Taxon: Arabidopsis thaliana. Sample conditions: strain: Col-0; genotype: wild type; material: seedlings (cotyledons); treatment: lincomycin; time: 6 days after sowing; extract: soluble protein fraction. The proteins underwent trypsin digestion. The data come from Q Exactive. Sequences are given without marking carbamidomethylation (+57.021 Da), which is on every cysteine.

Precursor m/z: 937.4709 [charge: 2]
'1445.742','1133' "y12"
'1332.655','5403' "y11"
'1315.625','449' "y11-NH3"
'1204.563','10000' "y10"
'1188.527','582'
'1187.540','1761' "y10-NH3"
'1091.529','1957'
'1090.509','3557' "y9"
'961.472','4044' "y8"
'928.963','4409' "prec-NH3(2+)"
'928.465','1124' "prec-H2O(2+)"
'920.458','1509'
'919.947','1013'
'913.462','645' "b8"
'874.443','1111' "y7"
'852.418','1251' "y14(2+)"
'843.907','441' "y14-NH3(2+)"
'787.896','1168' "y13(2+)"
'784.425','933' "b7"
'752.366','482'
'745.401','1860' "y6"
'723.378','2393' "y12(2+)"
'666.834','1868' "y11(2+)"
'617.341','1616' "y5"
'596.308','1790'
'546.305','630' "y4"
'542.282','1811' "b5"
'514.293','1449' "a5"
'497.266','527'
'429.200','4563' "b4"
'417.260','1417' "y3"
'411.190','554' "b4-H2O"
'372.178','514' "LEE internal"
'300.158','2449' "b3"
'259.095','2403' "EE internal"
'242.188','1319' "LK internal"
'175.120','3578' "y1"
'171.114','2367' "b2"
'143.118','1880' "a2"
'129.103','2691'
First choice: GLEELKNESEQAENKR
Est. probability: 0.99
Could also be: n/a
PTMs: none
Elemental formula: C76H128N24O31
Theoretical neutral mass: 1872.9177 Da
Matched intensity: 87%
Bond coverage: 13 of 15
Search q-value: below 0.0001
Residues the ladder does not order: G1-L2, N14-K15